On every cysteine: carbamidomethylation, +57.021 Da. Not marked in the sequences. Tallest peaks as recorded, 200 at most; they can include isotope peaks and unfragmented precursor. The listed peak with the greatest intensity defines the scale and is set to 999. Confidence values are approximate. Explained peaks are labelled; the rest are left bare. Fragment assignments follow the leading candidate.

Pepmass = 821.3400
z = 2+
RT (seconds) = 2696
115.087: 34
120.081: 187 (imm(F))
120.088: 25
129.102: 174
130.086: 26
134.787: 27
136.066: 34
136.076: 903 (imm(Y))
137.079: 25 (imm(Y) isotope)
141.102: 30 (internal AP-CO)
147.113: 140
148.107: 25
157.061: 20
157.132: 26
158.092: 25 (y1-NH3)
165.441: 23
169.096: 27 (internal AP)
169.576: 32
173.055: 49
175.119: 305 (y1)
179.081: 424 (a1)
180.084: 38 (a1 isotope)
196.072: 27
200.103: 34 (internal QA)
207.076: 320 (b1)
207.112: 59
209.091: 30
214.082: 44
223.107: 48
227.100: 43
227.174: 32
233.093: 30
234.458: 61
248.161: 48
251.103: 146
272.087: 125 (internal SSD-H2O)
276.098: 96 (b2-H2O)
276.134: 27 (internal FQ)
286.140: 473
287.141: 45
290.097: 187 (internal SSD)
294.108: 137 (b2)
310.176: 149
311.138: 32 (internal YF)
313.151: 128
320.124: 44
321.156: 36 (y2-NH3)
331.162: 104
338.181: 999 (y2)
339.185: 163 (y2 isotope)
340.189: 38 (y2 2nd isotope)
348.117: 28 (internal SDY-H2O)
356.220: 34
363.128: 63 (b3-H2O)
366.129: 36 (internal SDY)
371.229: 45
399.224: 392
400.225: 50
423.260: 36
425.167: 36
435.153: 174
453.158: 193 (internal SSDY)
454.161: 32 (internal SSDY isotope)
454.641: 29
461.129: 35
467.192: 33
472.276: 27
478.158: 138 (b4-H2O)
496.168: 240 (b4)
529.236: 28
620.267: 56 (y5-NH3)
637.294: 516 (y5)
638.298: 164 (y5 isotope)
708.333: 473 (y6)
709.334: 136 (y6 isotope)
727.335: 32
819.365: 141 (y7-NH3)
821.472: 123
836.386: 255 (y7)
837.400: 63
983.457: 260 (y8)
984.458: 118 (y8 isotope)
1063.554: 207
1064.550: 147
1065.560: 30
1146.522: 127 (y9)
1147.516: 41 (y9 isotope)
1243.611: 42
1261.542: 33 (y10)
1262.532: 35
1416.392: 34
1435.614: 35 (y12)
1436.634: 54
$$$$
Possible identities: {"(carb)-YSSDYFQAPSDYR": "90%"}
Modified residues: carbamylation on the N-terminus
Elemental formula: C73H96N18O26
Theoretical neutral mass: 1640.6743 Da
Mass error: -5.4 ppm
Bond coverage: 10 of 12
Protein match: Galectin-3-binding protein (LGALS3BP, Q08380)
Species: Homo sapiens
Measured neutral mass: 1640.665 Da
Order taken from the database: P9-D11

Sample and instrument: Sample from Homo sapiens. Experimental condition: material: lung tissue; clinical group: lung squamous cell carcinoma tumor; method: label-free LC-MS/MS, Q Exactive, basic reversed-phase fractionation; fraction: bRPLC fraction 11. The proteins had been digested by trypsin. Fragmentation mode: HCD.